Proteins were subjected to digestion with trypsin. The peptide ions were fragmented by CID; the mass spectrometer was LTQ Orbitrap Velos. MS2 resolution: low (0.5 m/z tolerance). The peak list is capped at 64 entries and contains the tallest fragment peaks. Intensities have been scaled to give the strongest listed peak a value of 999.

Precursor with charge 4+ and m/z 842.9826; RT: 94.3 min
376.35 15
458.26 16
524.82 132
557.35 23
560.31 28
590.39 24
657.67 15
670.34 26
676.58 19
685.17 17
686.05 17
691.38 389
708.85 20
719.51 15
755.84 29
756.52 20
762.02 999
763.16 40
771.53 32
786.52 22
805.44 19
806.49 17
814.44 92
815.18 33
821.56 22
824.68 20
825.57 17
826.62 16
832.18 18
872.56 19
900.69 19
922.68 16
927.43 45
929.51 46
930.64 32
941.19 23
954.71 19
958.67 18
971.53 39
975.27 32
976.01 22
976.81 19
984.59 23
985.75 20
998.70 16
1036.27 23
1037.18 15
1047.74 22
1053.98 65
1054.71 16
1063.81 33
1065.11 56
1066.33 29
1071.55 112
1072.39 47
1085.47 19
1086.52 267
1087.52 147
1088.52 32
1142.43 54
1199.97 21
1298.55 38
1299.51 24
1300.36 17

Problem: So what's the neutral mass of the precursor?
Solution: Mass (neutral) 3367.901 Da, computed as (m/z − 1.00728) × 4.

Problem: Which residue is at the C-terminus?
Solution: Lysine, symbol K.

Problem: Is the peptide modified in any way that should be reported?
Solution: Yes, this peptide has a TMT 6/10/11-plex tag on the N-terminus, N-ethylmaleimide on C1, a TMT 6/10/11-plex tag on K16 and a TMT 6/10/11-plex tag on K23.

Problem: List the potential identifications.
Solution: [TMT6plex]-C[Nethylmaleimide]VLTTVDPDTGIIDRK[TMT6plex]EPLETLK[TMT6plex] (99%)

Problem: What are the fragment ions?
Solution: 590.39 = y3 +TLK[TMT6plex], 929.51 = y6 +PLE, 786.52 = y9++ +RK[TMT6plex]E, 1036.27 = y14++, 691.38 = y14+++, 762.02 = y16+++ +PD, 557.35 = b2 +[TMT6plex]-C[Nethylmaleimide]V, 670.34 = b3 +L, 771.53 = b4 +T, 971.53 = b6 +TV, 1086.52 = b7 +D, 1298.55 = b9 +PD, 814.44 = y5-H2O, 930.64 = y6 M+1, 1087.52 = b7 M+1, 1299.51 = b9 M+1

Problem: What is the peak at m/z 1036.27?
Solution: At m/z 1036.27: y14++, corresponding to the last 14 residues (TGIIDRKEPLETLK), charge 2+.

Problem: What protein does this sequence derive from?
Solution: Mitochondrial amidoxime reducing component 2 (Mtarc2, Q922Q1), residues 274 to 296.

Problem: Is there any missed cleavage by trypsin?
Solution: No cut occurred after R15 and K16, so the count is 2.